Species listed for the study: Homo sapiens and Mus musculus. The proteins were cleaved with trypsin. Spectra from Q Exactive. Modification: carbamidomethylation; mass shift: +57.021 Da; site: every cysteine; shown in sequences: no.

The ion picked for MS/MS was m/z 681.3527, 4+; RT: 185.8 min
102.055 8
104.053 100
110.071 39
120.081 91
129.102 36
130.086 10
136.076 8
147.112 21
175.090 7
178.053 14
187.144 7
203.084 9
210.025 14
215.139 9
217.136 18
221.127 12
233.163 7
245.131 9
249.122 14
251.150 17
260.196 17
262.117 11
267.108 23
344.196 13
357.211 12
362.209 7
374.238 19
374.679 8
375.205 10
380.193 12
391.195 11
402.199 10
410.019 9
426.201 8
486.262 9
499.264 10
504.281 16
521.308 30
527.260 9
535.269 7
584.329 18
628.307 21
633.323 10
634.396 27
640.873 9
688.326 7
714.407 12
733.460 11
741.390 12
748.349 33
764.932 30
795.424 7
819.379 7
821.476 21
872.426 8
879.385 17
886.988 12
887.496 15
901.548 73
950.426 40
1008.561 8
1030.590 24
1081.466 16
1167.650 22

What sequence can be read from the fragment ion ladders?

The 4+ precursor ion, m/z 681.3527, has neutral mass 2721.382 Da.

y ladder from the C-terminus, baseline water + proton = 19.018:
y1 147.112: +128.094 = K
y2 260.196: +113.084 = L/I
y3 374.238: +114.042 = N
y4 521.308: +147.070 = F
y5 634.396: +113.088 = L/I
y6 733.460: +99.064 = V
y8 901.548: +168.088 = a gap that fits A + P (order open)
y9 1030.590: +129.042 = E
y10 1167.650: +137.060 = H
Between the last y ion and the whole peptide (MH+): 1554.74 = residues not identified by this step

From a start of one proton (1.007), the b ions read from the N-terminal end:
b 391.195: +390.188 = residues not identified by this step
b 504.281: +113.086 = L/I
b 633.323: +129.042 = E
b 748.349: +115.026 = D
b 879.385: +131.036 = M
b 950.426: +71.041 = A
b 1081.466: +131.040 = M

Between the cleavages of b 1081.466 and y 1167.650, by the precursor mass: 474.28 = residues not identified by this step

These singly charged ions give only part of the sequence: {390.188}LEDMAM{474.28}HE{168.088}VLFNLK. L stands for leucine or isoleucine, which have the same mass.

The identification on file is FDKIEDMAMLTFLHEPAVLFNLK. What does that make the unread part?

FDK weighs 390.190, for the gap of 390.188.
LTFL weighs 474.284, for the gap of 474.28.
PA weighs 168.090, for the gap of 168.088.
Whole peptide: calculated 2721.391 Da, measured 2721.382.

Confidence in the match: 99%
Ions assigned: 102.06 -> E immonium, 104.05 -> M immonium, 110.07 -> H immonium, 120.08 -> F immonium, 129.10 -> y1-H2O, 130.09 -> y1-NH3, 147.11 -> y1, 175.09 -> int MA-CO, 187.14 -> int LT-CO, 203.08 -> int MA, 215.14 -> int LT, 217.14 -> int ML-CO, 221.13 -> int TF-CO, 245.13 -> int ML, 249.12 -> int TF, 251.15 -> int LH, 260.20 -> y2, 262.12 -> int FN, 267.11 -> int HE, 344.20 -> int LTF-H2O, 357.21 -> y3-NH3, 362.21 -> int LTF, 374.24 -> y3, 374.68 -> b6++, 375.21 -> int LFN, 380.19 -> int LHE, 391.20 -> b3, 499.26 -> int TFLH, 504.28 -> b4, 521.31 -> y4, 527.26 -> int FLHE, 584.33 -> y10++, 633.32 -> b5, 634.40 -> y5, 640.87 -> y11++, 714.41 -> y12++, 733.46 -> y6, 748.35 -> b6, 764.93 -> y13++, 821.48 -> y14++, 879.39 -> b7, 886.99 -> y15++, 887.50 -> y15++ isotope, 901.55 -> y8, 950.43 -> b8, 1030.59 -> y9, 1081.47 -> b9, 1167.65 -> y10